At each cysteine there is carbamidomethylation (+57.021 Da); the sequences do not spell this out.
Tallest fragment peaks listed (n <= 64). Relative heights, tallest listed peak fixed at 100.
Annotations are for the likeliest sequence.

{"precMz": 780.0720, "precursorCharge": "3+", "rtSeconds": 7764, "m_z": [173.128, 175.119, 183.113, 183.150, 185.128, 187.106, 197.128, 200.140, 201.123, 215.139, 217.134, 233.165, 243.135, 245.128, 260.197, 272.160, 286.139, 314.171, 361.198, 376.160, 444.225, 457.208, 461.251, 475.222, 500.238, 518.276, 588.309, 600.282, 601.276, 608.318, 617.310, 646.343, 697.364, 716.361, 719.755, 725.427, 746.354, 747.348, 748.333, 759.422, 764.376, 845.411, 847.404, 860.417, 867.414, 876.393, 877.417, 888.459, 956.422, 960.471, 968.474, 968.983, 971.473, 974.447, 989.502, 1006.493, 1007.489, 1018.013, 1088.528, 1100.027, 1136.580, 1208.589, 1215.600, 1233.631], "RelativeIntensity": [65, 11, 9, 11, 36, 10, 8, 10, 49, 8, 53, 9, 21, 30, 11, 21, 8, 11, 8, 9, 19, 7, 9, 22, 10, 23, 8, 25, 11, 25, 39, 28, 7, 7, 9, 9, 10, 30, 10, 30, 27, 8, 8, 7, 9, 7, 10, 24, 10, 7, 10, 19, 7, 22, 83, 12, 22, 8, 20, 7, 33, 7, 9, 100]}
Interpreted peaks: 260.20 is y2; 518.28 is y4; 646.34 is y5; 759.42 is y6; 888.46 is y7; 989.50 is y8; 1136.58 is y9; 1233.63 is y10; 376.16 is b4; 617.31 is b6; 764.38 is b7; 1006.49 is b9; 608.32 is y10-H2O^2; 600.28 is b6-NH3; 746.35 is b7-H2O; 747.35 is b7-NH3; 860.42 is b8-NH3; 1088.53 is b10-NH3; 197.13 is int. VP; 215.14 is int. IE-CO; 217.13 is int. PF-CO; 243.14 is int. IE; 245.13 is int. PF; 716.36 is int. PFTEIQ
Best candidate: FGGNIQFIEVPFTEIQEEIK
Assignment confidence: 0.99
Modified residues: none | Formula: C109H164N24O33 | Precursor error: +2.1 ppm | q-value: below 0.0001 | Taxon: Streptococcus mutans | Neutral mass: 2337.194 Da | Order taken from the database: F1-N4, I5-Q6, I8-E9, I19-K20

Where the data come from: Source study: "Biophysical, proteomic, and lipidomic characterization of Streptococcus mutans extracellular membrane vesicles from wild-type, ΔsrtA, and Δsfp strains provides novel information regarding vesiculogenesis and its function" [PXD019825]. This sample is of Streptococcus mutans serotype C origin. Experimental condition: material: cytoplasmic membrane; medium: Terleckyj defined medium; genotype: sfp deletion. Digestion protease: trypsin. For these measurements the instrument was Q Exactive HF.